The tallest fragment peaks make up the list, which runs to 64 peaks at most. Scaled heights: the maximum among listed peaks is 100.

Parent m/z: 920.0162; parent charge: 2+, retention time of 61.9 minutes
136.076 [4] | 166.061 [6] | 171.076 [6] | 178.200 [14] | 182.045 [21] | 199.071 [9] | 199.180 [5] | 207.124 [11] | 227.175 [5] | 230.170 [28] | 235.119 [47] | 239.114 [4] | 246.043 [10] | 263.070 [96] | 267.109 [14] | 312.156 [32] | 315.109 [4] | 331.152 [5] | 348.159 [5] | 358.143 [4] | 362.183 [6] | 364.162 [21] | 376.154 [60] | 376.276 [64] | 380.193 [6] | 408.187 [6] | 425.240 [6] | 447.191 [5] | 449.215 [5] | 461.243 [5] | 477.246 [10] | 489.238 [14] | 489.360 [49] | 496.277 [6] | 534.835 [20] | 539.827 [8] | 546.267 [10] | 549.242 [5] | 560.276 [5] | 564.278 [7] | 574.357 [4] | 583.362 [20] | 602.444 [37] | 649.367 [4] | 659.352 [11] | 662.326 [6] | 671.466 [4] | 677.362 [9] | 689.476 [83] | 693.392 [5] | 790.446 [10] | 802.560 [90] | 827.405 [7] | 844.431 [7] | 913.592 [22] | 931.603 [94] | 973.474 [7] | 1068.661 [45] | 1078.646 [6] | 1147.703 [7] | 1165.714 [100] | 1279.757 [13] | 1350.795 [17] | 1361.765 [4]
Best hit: DM(ox)LLANPHELSLLK(tmt)
Posterior probability: 99%
Theoretical neutral mass: 1838.0175 Da
Error: +0.2 ppm
Intensity explained: 87%
Cleavages seen: 12 of 13
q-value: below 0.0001
Observed mass: 1838.018 Da
Residues the ladder does not order: D1-M2
Fragment annotation:
376.276  y1
489.360  y2
602.444  y3
689.476  y4
802.560  y5
931.603  y6
1068.661  y7
534.835  y7^2
1165.714  y8
583.362  y8^2
1279.757  y9
1350.795  y10
263.070  b2
376.154  b3
489.238  b4
560.276  b5
671.466  y4-H2O
913.592  y6-H2O
1147.703  y8-H2O
574.357  y8-H2O^2
199.071  b2-CH4SO
312.156  b3-CH4SO
358.143  b3-H2O
425.240  b4-CH4SO
496.277  b5-CH4SO
844.431  b8-CH4SO
973.474  b9-CH4SO
348.159  a3
461.243  a4
199.180  int(LL-CO)
207.124  int(PH-CO)
227.175  int(LL)
235.119  int(PH)
239.114  int(HE-CO)
267.109  int(HE)
362.183  int(HEL-H2O)
364.162  int(PHE)
380.193  int(HEL)
477.246  int(PHEL)
564.278  int(PHELS)
677.362  int(PHELSL)
230.170  whole tag

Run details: Sample from Mus musculus. Sample details: run type: fraction series; material: liver; genotype: Hlcs floxed; time: 24 h fasted; tmt mix: eGFP-injected control and iCre-injected Hlcs liver knockout; fraction: 13. Enzyme: trypsin. Spectra were acquired by HCD fragmentation; the instrument was Orbitrap Fusion Lumos.